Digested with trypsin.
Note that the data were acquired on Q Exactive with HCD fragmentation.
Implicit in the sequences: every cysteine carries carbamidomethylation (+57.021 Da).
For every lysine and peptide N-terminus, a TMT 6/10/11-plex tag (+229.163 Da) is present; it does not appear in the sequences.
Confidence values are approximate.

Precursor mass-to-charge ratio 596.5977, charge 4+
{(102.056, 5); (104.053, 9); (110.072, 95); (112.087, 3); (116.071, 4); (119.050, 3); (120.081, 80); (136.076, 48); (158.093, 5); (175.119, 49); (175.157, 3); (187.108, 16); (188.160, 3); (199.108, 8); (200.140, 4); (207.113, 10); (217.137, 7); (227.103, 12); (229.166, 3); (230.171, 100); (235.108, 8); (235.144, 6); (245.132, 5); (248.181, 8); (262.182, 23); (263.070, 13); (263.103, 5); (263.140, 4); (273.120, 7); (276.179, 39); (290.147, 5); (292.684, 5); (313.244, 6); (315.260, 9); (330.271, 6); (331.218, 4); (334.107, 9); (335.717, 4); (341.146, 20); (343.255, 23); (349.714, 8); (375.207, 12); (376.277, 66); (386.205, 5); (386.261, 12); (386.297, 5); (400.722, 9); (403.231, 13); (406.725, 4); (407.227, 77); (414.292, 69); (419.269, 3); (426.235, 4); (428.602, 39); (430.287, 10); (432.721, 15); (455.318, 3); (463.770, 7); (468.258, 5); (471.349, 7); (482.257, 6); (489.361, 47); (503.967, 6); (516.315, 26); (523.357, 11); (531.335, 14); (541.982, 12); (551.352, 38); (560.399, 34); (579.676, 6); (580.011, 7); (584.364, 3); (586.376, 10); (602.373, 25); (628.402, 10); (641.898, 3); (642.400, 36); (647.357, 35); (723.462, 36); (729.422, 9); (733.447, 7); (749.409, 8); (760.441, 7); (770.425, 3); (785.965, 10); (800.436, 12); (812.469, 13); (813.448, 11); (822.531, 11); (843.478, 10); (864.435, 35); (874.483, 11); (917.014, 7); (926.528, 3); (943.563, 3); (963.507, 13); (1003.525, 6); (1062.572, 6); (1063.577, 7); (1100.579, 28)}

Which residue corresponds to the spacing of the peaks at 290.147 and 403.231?
That is a gap of 113.084, so it matches leucine or isoleucine (L/I) (residue mass 113.084).

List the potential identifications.
IAHFDLKPENIMLLDR
Probability: 0.99

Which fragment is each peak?
230.171 whole tag | 110.072 immonium H | 120.081 immonium F | 407.227 b5++ | 414.292 b2+ | 175.119 y1+ | 428.602 b7+++ | 276.179 b3++ | 551.352 b3+ | 642.400 b7++ | 647.357 y5+ | 1100.579 y9+ | 516.315 y4+ | 343.255 b1+ | 341.146 PEN internal | 403.231 y3+ | 812.469 b10++ | 541.982 b10+++ | 227.103 PE internal | 874.483 y7+ | 523.357 a3+ | 813.448 b5+ | 586.376 DLK internal | 843.478 y12++ | 785.965 y11++ | 729.422 y10++ | 104.053 immonium M | 315.260 a1+ | 199.108 PE-CO internal | 349.714 b4++ | 235.108 FD-CO internal | 760.441 y6+ | 273.120 y2-NH3+ | 733.447 FDLK internal | 471.349 LK internal | 463.770 b6++ | 917.014 y13++ | 217.137 IM-CO internal | 580.011 b11+++ M+1 | 1003.525 y8+ | 503.967 b9+++ | 579.676 b11+++ | 386.205 y3-NH3+ | 102.056 immonium E | 245.132 IM internal | 158.093 y1-NH3+ | 386.297 a2+ | 263.103 FD internal | 290.147 y2+ | 112.087 immonium R-NH3 | 584.364 KPE internal | 926.528 b6+ | 455.318 KP internal
Apparently also in the isolation window: TVTAM[+15.9949]DVVYALK (3+), giving 376.277 y1+ | 430.287 b2+ | 489.361 y2+ | 531.335 b3+ | 560.399 y3+ | 602.373 b4+ | 723.462 y4+ | 749.409 b5+ | 822.531 y5+ | 864.435 b6+ | 963.507 b7+ | 1062.572 b8+